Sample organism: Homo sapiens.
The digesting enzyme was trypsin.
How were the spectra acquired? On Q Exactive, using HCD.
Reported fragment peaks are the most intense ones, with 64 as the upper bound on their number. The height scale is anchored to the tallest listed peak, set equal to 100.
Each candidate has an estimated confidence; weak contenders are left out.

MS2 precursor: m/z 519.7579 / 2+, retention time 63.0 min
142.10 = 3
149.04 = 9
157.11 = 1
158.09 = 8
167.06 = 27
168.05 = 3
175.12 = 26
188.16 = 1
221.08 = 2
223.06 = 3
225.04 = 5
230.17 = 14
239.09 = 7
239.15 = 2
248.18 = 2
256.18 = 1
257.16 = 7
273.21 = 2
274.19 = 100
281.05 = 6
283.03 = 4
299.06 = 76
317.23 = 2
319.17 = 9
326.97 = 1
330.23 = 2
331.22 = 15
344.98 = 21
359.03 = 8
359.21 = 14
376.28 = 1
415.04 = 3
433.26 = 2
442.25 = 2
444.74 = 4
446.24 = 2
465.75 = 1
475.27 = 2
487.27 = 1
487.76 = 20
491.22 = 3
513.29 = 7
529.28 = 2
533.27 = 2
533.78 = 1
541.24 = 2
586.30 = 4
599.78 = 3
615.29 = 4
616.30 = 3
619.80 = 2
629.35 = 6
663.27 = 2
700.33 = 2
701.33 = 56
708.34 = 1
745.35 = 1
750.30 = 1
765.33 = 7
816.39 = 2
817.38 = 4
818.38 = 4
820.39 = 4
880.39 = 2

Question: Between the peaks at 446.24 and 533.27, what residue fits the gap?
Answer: It works out to 87.03, which fits serine (S) (residue mass 87.03).

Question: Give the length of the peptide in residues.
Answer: Peptide length = 7 residues.

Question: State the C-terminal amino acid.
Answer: That is arginine (R).

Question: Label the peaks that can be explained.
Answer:
ion	m/z
y1 +R	175.12
y2 +V	274.19
y4 +GD	446.24
y5 +S	533.27
b1 +(tmt)-E	359.21
b5	765.33
y1-H2O	157.11
y1-NH3	158.09
y2-H2O	256.18
y2-NH3	257.16
y6-CH4SO	616.30
b2-CH4SO	442.25
b3-CH4SO	529.28
b4-CH4SO	586.30
b5-CH4SO	701.33
a1	331.22
parent-CH4SO^2+	487.76
whole tag	230.17

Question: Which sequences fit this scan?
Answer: (tmt)-EM(ox)SGDVR
Match confidence: very strong
Further peaks fit a co-eluting peptide: (tmt)-EPGPAGRGDGDSGR (3+, m/z 519.59): y3 319.17, y5 491.22, b3 513.29, y7 663.27